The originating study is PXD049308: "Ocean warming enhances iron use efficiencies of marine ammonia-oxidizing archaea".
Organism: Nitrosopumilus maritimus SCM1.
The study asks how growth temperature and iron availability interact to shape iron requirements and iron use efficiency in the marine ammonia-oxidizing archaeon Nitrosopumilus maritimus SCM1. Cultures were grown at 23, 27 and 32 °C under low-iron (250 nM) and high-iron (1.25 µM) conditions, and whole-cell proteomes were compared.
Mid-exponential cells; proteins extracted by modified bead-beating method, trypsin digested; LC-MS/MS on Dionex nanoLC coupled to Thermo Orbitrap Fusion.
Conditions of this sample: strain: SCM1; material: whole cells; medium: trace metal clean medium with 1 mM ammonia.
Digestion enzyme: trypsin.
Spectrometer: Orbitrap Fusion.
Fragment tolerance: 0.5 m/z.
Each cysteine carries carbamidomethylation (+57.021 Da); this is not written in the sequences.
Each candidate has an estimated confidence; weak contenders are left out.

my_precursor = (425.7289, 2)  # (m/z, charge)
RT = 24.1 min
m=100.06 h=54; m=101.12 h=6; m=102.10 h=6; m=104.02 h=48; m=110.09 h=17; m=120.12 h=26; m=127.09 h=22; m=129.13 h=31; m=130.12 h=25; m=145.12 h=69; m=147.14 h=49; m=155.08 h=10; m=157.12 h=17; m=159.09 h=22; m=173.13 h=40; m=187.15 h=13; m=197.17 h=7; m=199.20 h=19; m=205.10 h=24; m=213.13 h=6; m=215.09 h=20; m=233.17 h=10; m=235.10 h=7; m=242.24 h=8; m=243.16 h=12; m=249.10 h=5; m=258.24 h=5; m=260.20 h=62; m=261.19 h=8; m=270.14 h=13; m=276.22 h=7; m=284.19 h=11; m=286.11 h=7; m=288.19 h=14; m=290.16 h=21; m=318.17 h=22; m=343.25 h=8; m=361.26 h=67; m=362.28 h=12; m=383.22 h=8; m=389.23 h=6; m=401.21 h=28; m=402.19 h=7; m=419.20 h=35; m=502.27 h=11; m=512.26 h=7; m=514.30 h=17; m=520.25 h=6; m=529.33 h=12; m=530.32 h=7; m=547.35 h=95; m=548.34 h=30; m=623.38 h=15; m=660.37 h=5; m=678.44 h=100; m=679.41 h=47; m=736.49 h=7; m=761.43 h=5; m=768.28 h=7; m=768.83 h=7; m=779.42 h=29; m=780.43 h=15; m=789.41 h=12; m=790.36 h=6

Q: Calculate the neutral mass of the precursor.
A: It is 849.443 Da, since (m/z − 1.00728) × 2 gives that value.

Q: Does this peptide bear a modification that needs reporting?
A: No reportable modification.

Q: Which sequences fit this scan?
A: ATMWTLK (0.99)

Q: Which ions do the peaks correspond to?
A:
y5: 678.44
y4: 547.35
a2: 145.12
y3: 361.26
y2: 260.20
y1: 147.14
immonium M: 104.02
y5 isotope: 679.41
b2: 173.13
y1-H2O: 129.13
y4 isotope: 548.34
y6: 779.42
immonium W: 159.09
y6 isotope: 780.43
y3 isotope: 362.28
y2-NH3: 243.16
y4-H2O: 529.33
b2-H2O: 155.08
y2-H2O: 242.24
y3-H2O: 343.25
b3-H2O: 286.11
a3: 276.22
y6-H2O: 761.43
y5-H2O: 660.37

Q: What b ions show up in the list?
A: b2.

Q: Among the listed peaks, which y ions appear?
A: y1, y2, y3, y4, y5 and y6.

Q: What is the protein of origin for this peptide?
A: Small ribosomal subunit protein uS3 (rps3, A9A5I9), residues 112 to 118.

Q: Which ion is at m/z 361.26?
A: The peak at m/z 361.26 belongs to y3, i.e. the last 3 residues (TLK), charge 1+.